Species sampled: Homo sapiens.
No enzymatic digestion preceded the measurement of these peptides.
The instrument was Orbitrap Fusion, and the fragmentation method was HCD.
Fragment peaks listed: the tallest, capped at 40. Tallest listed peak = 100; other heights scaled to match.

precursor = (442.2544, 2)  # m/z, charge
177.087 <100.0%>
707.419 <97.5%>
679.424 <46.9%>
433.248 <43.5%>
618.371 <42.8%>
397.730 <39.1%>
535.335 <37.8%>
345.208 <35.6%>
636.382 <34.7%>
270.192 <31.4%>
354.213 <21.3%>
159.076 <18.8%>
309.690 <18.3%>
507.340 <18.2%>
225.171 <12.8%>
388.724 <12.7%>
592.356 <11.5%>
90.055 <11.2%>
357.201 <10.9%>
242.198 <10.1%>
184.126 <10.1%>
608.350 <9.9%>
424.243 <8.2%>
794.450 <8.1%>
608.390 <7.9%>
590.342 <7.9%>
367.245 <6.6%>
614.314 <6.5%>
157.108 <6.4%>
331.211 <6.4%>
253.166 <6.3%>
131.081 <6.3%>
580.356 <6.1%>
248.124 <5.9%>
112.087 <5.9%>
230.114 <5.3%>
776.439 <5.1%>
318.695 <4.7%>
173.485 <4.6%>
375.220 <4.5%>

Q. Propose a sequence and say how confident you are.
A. RLPPATASA
Certainty: 99%

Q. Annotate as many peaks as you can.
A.
90.06	y1
112.09	imm. R-NH3
159.08	y2-H2O
177.09	y2
230.11	y3-H2O
242.20	a2
248.12	y3
253.17	b2-NH3
270.19	b2
309.69	b6-H2O++
318.70	b6++
345.21	b7-H2O++
354.21	b7++
367.25	b3
388.72	b8-H2O++
397.73	b8++
433.25	parent-H2O++
507.34	a5
535.34	b5
608.39	a6
614.31	y7
618.37	b6-H2O
636.38	b6
679.42	a7
707.42	b7
776.44	b8-H2O
794.45	b8